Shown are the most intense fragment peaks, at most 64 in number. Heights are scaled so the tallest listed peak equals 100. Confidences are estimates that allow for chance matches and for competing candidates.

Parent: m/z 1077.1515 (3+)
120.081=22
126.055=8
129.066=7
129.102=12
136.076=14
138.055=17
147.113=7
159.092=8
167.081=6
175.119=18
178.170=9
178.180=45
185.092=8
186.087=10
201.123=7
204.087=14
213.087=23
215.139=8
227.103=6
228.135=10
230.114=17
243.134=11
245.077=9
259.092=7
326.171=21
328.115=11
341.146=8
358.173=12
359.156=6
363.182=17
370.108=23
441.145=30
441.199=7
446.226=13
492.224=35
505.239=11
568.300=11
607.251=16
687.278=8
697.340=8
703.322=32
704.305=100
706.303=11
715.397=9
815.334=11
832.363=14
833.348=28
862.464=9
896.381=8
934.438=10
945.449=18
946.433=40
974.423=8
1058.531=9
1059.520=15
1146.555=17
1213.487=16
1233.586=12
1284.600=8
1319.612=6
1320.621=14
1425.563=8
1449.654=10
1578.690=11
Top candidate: TQQFFDEMADPDLLEESSSLLEPN[Deamidated]EMGR
Match confidence: 0.98
Modifications: deamidation on N24 | Elemental formula: C137H209N33O53S2 | Explained intensity: 60% | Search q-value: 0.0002 | Order not fixed by the main ion series: T1-Q2, F5-E7, M8-D10, P11-D12, M26-G27
Peak annotations: 120.081 (imm F) | 175.119 (y1) | 201.123 (internal SL) | 213.087 (b2-NH3) | 215.139 (internal LE-CO) | 227.103 (internal EP) | 230.114 (b2) | 243.134 (internal LE) | 245.077 (internal DE) | 259.092 (internal EE) | 326.171 (internal PDL) | 328.115 (internal DPD) | 341.146 (b3-NH3) | 358.173 (b3) | 363.182 (y3) | 441.199 (internal DPDL) | 492.224 (y4) | 505.239 (b4) | 568.300 (internal PDLLE) | 607.251 (y5) | 687.278 (y6-NH3) | 697.340 (internal PDLLEE) | 704.305 (y6) | 815.334 (y7-H2O) | 833.348 (y7) | 896.381 (b7) | 946.433 (y8) | 1059.520 (y9) | 1146.555 (y10) | 1213.487 (b10) | 1233.586 (y11) | 1320.621 (y12) | 1425.563 (b12) | 1449.654 (y13) | 1578.690 (y14)

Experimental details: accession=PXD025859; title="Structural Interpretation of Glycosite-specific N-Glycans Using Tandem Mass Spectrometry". Proteins were digested with trypsin. For these measurements the instrument was Orbitrap Fusion Lumos and fragmentation was done by HCD.